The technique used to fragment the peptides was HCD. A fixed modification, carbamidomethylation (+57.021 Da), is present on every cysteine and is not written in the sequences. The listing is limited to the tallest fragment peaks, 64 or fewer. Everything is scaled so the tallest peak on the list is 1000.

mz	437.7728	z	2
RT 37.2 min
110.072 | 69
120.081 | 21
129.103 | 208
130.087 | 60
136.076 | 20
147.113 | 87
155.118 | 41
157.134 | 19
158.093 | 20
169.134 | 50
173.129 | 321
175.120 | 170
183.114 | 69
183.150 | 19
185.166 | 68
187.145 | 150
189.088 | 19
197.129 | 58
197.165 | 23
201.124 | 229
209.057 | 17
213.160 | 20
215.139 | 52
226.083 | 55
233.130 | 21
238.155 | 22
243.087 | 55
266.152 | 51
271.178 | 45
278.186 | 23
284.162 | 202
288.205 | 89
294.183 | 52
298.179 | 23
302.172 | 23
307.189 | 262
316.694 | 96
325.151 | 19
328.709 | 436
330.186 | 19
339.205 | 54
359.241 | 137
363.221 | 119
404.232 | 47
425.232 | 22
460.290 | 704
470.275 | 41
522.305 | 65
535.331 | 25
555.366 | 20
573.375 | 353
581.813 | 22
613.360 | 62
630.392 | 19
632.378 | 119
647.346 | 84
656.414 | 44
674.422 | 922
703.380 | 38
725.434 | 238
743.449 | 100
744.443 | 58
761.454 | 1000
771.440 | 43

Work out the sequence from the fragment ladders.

Charge 2+ and m/z 437.7728 put the neutral mass of the precursor at 873.531 Da.

y series, reading in from the C-terminus, initial value water plus a proton (19.018):
y1 175.120: +156.102 = R
y2 288.205: +113.085 = L/I
y3 359.241: +71.036 = A
y4 460.290: +101.049 = T
y5 573.375: +113.085 = L/I
y6 674.422: +101.047 = T
y7 761.454: +87.032 = S
Final y -> MH+: 113.08 = L/I

b ladder, starting at 1.007 for a proton, read from the N-terminus:
b2 201.124: +200.117 = possibly L/I + S, or T + V
b3 302.172: +101.048 = T

Calculated mass 873.528 Da; matched peptide ISTLTALR. The ladders do not distinguish L from I.

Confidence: confident, 99%
Matched peaks: y1 175.120, y2 288.205, y3 359.241, y4 460.290, y5 573.375, y6 674.422, y7 761.454, b2 201.124, b3 302.172, y1-NH3 158.093, y2-NH3 271.178, y5-H2O 555.366, y5-H2O++ 278.186, y6-H2O 656.414, y6-H2O++ 328.709, y7-H2O 743.449, b2-H2O 183.114, b3-H2O 284.162, a2 173.129, int. TL-CO 187.145, int. ST 189.088, int. TL-H2O 197.129, int. TL 215.139